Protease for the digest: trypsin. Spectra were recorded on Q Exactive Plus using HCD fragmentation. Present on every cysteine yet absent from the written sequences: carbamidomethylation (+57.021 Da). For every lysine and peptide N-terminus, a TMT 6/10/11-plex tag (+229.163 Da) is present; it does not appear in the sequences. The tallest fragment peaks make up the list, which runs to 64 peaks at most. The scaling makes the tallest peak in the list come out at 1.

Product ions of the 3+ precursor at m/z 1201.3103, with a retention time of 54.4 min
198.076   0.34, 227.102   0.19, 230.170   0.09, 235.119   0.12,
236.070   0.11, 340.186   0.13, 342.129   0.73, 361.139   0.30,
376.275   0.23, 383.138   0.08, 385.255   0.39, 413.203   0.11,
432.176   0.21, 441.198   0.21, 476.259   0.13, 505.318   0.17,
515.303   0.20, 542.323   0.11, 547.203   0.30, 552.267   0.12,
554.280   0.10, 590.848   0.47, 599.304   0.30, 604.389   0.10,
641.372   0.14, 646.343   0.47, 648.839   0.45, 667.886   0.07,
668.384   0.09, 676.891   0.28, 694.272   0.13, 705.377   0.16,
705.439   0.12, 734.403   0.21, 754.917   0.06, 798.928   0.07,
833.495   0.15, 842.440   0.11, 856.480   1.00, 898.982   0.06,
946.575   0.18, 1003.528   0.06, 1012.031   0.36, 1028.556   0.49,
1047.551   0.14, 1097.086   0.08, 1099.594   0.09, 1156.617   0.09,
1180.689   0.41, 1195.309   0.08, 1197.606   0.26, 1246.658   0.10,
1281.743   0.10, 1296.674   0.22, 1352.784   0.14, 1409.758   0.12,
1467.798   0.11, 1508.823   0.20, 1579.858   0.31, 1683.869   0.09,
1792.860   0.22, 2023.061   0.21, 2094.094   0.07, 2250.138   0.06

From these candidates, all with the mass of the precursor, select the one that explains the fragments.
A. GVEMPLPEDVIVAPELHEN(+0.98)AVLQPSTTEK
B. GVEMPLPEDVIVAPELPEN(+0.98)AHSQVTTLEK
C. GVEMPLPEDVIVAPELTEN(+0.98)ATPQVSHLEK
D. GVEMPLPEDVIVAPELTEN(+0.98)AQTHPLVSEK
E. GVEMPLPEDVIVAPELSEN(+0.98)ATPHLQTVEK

Option E: GVEMPLPEDVIVAPELSEN(+0.98)ATPHLQTVEK.

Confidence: 99%
Peaks accounted for: 227.102 int(PE), 230.170 whole tag, 235.119 int(PH), 340.186 int(LPE), 342.129 int(PED), 376.275 y1, 441.198 int(PEDV), 476.259 int(PHLQ), 505.318 y2, 515.303 b3, 542.323 y7(2+), 552.267 int(PLPED), 554.280 int(PEDVI), 590.848 y8(2+), 604.389 y3, 641.372 y9(2+), 646.343 b4, 667.886 y10-H2O(2+), 668.384 y10-NH3(2+), 676.891 y10(2+), 705.439 y4, 734.403 y11(2+), 798.928 y12(2+), 833.495 y5, 842.440 y13(2+), 856.480 b6, 898.982 y14(2+), 946.575 y6, 1003.528 y16-NH3(2+), 1012.031 y16(2+), 1047.551 y17(2+), 1097.086 y18(2+), 1180.689 y8, 1195.309 parent-H2O(3+), 1197.606 b9, 1281.743 y9, 1296.674 b10, 1352.784 y10, 1409.758 b11, 1467.798 y11, 1508.823 b12, 1579.858 b13, 1683.869 y13, 2023.061 y16, 2094.094 y17, 2250.138 b19